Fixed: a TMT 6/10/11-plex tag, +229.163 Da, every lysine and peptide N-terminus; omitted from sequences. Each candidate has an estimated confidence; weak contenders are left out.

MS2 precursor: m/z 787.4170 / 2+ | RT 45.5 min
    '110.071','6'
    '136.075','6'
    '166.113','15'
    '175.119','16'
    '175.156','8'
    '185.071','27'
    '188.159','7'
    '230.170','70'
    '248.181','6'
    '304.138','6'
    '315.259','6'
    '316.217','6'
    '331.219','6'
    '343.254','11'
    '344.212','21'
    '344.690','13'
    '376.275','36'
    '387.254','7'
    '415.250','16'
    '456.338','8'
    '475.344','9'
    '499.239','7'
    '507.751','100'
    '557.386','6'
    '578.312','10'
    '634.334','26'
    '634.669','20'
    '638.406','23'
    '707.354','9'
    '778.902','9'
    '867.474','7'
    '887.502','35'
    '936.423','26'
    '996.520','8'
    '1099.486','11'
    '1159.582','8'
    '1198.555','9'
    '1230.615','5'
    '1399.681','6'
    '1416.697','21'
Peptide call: NAYENDYVK (confidence 99%)
Mods: only the fixed ones; Formula: C65[13C]8H110N14[15N]2O22; Calculated monoisotopic mass: 1572.8190 Da; Explained intensity: 45%; Backbone bonds with an ion: 7 of 8; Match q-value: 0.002; Protein: Uncharacterized protein (PF3D7_1419400, Q8ILQ6); Location: 54-62; Protein's organism: Plasmodium falciparum; Observed mass: 1572.819 Da
Matched peaks:
m/z 376.275: y1
m/z 475.344: y2
m/z 638.406: y3
m/z 867.474: y5
m/z 996.520: y6
m/z 1159.582: y7
m/z 1230.615: y8
m/z 344.212: b1
m/z 415.250: b2
m/z 578.312: b3
m/z 707.354: b4
m/z 936.423: b6
m/z 1099.486: b7
m/z 1198.555: b8
m/z 316.217: a1
m/z 387.254: a2
m/z 778.902: precursor-17^2+
m/z 136.075: imm Y
m/z 230.170: cleaved tag

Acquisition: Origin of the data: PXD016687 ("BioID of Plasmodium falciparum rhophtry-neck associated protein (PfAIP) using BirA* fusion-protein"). This one is from Plasmodium falciparum. The study characterises the rhoptry protein ARO and its interacting protein AIP in Plasmodium falciparum and their role in red blood cell invasion. Proximity biotinylation (DiQ-BioID) was used: parasites expressing PfAIP-2xFKBP-GFP and a mCherry-FRB-BirA* ligase were split into rapalog-treated and untreated cultures, biotinylated proteins were enriched and compared by TMT labelling. Recorded for this sample: material: schizont-infected erythrocytes; genotype: PfAIP-2xFKBP-GFP with mCherry-FRB-BirA* ligase; extract: streptavidin enrichment of biotinylated proteins; method: TMT labelling, nanoLC-MS/MS Q Exactive Plus, positive DDA; mixed samples: rapalog-treated and untreated. Protein digestion was performed with trypsin.